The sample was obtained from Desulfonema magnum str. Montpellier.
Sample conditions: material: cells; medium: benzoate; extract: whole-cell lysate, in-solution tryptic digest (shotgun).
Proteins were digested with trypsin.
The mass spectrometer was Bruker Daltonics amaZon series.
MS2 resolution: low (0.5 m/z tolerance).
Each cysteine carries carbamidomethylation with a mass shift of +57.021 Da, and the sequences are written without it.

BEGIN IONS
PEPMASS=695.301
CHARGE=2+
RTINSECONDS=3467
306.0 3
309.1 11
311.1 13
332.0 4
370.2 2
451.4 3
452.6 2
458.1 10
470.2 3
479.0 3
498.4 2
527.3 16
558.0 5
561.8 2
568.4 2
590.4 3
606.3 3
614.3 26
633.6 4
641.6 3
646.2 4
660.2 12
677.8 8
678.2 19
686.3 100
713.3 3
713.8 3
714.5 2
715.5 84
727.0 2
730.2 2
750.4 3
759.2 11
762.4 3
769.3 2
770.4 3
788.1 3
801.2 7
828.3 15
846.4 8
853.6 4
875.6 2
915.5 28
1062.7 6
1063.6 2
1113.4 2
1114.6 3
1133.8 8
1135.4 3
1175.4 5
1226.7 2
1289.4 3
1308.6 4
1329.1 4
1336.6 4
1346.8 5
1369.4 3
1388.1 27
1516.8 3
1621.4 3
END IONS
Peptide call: QQAFSDVSGCYK (prob. 99%)
Elemental formula: C59H88N16O21S
Matched intensity: 43%
Cleavages seen: 6 of 11
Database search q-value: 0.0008
From protein: MGS domain-containing protein (dnm_008570, A0A975GKL2)
Residues: 213-224
Observed mass: 1388.587 Da
Marked peaks: y3 470.2; y4 527.3; y5 614.3; y6 713.3; y7 828.3; y8 915.5; b3-NH3 311.1; b6-NH3 660.2; b8-NH3 846.4; b4-NH3 or y8^2 458.1; precursor-H2O^2 686.3